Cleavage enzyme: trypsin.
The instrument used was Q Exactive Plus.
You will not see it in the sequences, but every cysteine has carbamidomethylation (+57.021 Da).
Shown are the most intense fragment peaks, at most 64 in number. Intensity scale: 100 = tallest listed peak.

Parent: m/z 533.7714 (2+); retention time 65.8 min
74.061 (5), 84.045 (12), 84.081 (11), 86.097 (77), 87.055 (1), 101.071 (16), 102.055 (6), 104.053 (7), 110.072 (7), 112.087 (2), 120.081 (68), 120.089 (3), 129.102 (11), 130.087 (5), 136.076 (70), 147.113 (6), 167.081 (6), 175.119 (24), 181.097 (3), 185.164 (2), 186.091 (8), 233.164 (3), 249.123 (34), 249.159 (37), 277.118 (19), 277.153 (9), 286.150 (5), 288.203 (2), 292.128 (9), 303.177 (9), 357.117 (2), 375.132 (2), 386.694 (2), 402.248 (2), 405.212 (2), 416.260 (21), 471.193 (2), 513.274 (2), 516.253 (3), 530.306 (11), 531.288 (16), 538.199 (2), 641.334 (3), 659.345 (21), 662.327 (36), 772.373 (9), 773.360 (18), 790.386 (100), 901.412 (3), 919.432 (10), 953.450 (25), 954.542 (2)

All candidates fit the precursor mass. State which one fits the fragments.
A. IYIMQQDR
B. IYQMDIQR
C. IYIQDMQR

Choose B, IYQMDIQR. Matched b and y ions stand at 4 for A, 9 for B and 5 for C.

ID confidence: 0.99
Assignments: 790.386 [y6] | 86.097 [imm. L/I] | 136.076 [imm. Y] | 249.159 [a2] | 662.327 [y5] | 953.450 [y7] | 175.119 [y1] | 416.260 [y3] | 773.360 [y6-NH3] | 101.071 [imm. Q] | 531.288 [y4] | 84.045 [imm. Q-NH3] | 303.177 [y2] | 772.373 [y6-H2O] | 277.153 [b2] | 292.128 [internal YQ] | 104.053 [imm. M] | 286.150 [y2-NH3] | 405.212 [b3] | 538.199 [internal YQMD] | 112.087 [imm. R-NH3] | 513.274 [y4-H2O] | 386.694 [y6-H2O^2+] | 375.132 [internal QMD]
Likely also present: FEMEQNLR (2+), giving 277.118 [b2] | 288.203 [y2] | 402.248 [y3] | 530.306 [y4] | 659.345 [y5] | 919.432 [y7]